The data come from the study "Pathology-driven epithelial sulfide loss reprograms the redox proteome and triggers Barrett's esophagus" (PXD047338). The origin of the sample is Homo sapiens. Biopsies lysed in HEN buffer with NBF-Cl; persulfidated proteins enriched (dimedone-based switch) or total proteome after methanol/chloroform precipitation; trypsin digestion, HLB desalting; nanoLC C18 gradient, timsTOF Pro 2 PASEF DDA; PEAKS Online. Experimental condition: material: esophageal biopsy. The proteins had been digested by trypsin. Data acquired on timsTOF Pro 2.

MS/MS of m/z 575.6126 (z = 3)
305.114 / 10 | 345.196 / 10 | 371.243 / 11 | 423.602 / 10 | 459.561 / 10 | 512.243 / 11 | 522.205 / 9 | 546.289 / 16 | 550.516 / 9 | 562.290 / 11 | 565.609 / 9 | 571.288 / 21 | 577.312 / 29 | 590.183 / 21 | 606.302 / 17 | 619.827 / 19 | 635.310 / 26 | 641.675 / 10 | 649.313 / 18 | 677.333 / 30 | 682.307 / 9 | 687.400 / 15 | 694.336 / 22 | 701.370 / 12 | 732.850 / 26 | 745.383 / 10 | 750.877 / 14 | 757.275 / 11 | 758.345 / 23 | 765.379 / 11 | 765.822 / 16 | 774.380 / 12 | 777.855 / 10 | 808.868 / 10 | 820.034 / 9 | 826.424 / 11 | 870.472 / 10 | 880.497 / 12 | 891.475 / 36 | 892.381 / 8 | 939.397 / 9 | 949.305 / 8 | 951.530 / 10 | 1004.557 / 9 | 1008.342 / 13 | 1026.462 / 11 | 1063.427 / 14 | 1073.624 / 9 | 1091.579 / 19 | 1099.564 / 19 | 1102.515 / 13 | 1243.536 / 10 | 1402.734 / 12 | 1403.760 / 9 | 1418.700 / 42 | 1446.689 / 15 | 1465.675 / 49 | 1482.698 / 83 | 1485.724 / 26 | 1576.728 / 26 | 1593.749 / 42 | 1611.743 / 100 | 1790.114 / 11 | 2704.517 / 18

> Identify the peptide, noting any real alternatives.
LEEDM(ox)SLADKDLTTK 99%

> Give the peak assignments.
{"y5": 577.31, "y11^2+": 619.83, "y12^2+": 677.33, "y6-18": 687.40, "y13-18^2+": 732.85, "y8": 891.48, "y9": 1004.56, "y10": 1091.58, "y13-64": 1418.70, "y13-17": 1465.68, "y13": 1482.70, "y14-18": 1593.75, "y14": 1611.74}

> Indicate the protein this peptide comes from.
Protein AHNAK2 (AHNAK2, Q8IVF2), residues 1475 to 1489.